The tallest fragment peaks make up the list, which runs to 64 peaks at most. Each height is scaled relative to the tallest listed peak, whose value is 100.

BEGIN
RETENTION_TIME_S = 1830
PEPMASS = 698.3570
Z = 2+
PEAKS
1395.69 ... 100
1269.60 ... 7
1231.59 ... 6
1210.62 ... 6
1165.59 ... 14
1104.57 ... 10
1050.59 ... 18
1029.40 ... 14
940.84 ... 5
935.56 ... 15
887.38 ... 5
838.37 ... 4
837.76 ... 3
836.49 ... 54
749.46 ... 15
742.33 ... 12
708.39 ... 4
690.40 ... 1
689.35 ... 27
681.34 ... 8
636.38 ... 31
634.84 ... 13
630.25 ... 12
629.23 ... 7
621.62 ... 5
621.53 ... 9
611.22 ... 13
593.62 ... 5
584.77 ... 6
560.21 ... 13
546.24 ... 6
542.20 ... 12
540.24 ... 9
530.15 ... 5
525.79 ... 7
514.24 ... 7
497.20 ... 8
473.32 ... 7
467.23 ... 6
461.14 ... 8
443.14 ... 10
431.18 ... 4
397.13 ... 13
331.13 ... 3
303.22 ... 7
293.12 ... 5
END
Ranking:
1) ETDDVSIYAVRK: 0.99
Calculated monoisotopic mass: 1394.7042 Da | Precursor mass error: -3.4 ppm | Intensity explained: 66% | Backbone bonds with an ion: 8 of 11 | Order not fixed by the main ion series: E1-T2, A9-V10, R11-K12
Annotation:
y2 303.22
y4 473.32
y5 636.38
y6 749.46
y7 836.49
y8 935.56
y9 1050.59
y9^2 525.79
y10 1165.59
b4 461.14
b5 560.21
b4-H2O 443.14
b5-H2O 542.20
b6-H2O 629.23
b7-H2O 742.33
b11-H2O 1231.59
precursor-H2O^2 689.35
precursor 1395.69
int(TDDV) 431.18

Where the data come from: Enzyme: trypsin. The experiment used timsTOF Pro as its mass spectrometer.